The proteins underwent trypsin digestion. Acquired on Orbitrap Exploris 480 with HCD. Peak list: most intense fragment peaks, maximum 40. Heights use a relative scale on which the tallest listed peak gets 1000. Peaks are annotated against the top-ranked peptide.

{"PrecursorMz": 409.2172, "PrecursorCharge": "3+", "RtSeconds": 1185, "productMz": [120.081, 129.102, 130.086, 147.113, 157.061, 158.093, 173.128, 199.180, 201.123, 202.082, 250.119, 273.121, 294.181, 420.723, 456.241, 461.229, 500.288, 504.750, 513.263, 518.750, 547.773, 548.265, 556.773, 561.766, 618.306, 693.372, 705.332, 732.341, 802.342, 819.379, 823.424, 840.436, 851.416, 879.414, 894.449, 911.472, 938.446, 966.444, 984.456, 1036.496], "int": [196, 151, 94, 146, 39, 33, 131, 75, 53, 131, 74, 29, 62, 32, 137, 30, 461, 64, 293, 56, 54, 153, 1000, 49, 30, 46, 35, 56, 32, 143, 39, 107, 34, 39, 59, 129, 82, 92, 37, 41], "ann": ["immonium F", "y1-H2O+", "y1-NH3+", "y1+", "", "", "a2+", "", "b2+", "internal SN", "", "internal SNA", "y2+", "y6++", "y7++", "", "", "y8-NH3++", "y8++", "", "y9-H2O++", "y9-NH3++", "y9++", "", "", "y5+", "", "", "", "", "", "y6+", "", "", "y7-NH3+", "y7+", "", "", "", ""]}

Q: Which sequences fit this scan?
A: LSNAFRENFK
Assignment confidence: almost certain, 99%

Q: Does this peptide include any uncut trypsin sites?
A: 1, on the C-terminal side of R6.

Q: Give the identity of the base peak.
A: The ion y9++ accounts for m/z 556.773: the last 9 residues (SNAFRENFK), charge 2+.

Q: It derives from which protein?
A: Phosphoenolpyruvate carboxykinase (ATP) (pckA, F0RDJ9, Cellulophaga lytica), residues 509 to 518.

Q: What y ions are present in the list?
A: y1, y2, y5, y6, y7, y8 and y9.